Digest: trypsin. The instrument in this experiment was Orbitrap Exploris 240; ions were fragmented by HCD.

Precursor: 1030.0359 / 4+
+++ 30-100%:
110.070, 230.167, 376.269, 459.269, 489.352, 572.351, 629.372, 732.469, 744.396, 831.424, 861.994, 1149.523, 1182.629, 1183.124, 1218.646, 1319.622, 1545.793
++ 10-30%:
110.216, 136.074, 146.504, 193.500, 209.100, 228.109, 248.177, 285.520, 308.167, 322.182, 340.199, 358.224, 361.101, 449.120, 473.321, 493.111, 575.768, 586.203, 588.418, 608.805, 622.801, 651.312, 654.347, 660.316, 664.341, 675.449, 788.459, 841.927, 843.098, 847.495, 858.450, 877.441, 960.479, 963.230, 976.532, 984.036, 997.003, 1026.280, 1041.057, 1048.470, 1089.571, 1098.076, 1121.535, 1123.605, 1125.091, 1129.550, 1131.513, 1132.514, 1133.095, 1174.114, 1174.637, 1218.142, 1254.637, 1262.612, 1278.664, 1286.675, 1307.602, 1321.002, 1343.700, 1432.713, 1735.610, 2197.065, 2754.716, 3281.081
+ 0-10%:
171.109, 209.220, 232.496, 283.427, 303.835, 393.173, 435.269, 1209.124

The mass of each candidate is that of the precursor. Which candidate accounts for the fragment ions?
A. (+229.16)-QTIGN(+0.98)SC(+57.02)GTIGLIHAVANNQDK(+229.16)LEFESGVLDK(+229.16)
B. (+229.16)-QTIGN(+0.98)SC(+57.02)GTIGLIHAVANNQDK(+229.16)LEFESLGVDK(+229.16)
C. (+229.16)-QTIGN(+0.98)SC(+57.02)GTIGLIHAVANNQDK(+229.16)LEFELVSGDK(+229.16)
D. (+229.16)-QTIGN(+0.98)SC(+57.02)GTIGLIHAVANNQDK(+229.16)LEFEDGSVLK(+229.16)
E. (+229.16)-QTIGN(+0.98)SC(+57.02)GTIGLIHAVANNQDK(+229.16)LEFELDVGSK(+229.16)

Which one? D, (+229.16)-QTIGN(+0.98)SC(+57.02)GTIGLIHAVANNQDK(+229.16)LEFEDGSVLK(+229.16). Matched ions (b and y): 21 for A, 21 for B, 21 for C, 25 for D and 21 for E.

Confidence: 99%
Ions assigned: y(1) +K(+229.16) at 376.269, y(2) +L at 489.352, y(3) +V at 588.418, y(4) +S at 675.449, y(5) +G at 732.469, y(6) +D at 847.495, y(7) +E at 976.532, y(8) +F at 1123.605, y(11) 2+ +K(+229.16)LE at 861.994, y(16) 2+ at 1133.095, y(17) 2+ +V at 1182.629, y(18) 2+ +A at 1218.142, y(19) 2+ +H at 1286.675, b(1) +(+229.16)-Q at 358.224, b(2) +T at 459.269, b(3) +I at 572.351, b(4) +G at 629.372, b(5) +N(+0.98) at 744.396, b(6) +S at 831.424, b(8) +C(+57.02)G at 1048.470, b(9) +T at 1149.523, b(10) +I at 1262.612, b(11) +G at 1319.622, b(12) +L at 1432.713, b(13) +I at 1545.793, b(14) 2+ +H at 841.927, b(15) 2+ +A at 877.441, y(17)-NH3 2+ at 1174.114, b(9)-H2O at 1131.513, a(9) at 1121.535, internal IG at 171.109, internal HA at 209.100, internal HAV at 308.167, internal IHA at 322.182, immonium H at 110.070, cleaved tag at 230.167, b(9)-H2O iso1 at 1132.514, y(17) 2+ iso1 at 1183.124, y(18) 2+ iso1 at 1218.646